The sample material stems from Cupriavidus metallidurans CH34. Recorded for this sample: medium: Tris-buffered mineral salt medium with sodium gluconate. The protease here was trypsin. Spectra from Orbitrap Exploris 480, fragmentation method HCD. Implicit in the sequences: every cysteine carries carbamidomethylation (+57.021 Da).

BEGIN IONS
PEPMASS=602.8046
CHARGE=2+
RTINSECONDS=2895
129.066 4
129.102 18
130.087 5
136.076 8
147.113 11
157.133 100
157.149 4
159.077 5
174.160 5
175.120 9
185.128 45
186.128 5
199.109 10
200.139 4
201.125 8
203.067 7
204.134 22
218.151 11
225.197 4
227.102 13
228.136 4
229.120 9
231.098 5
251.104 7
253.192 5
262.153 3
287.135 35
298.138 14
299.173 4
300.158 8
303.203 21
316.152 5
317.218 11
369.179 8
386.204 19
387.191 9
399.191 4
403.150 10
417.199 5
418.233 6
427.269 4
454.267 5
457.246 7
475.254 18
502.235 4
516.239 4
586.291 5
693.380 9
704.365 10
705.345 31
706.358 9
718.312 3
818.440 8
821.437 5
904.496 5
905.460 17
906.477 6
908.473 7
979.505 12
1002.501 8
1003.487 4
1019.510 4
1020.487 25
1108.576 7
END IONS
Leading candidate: ALDSLTQ(deam)GDVGK
Chance of being right: 95%
Modifications: deamidation on Q7; Mass error: -3.0 ppm; Explained intensity: 59%; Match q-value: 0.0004; Protein: TRAP dicarboxylate transporter, DctP subunit (Rmet_1150, Q1LP90); Residues whose order the peaks leave open: A1-L2, T6-Q7
Identified fragments: 129.102 y1-H2O, 130.087 y1-NH3, 147.113 y1, 157.133 a2, 185.128 b2, 201.125 internal-SL, 203.067 internal-DS, 204.134 y2, 229.120 internal-LD, 231.098 internal-TQ(deam), 300.158 b3, 303.203 y3, 316.152 internal-LDS, 369.179 b4-H2O, 387.191 b4, 403.150 internal-TQ(deam)GD, 417.199 internal-DSLT, 418.233 y4, 457.246 y5-H2O, 475.254 y5, 502.235 y10-NH3(2+), 586.291 y6-H2O, 705.345 y7, 818.440 y8, 905.460 y9, 1020.487 y10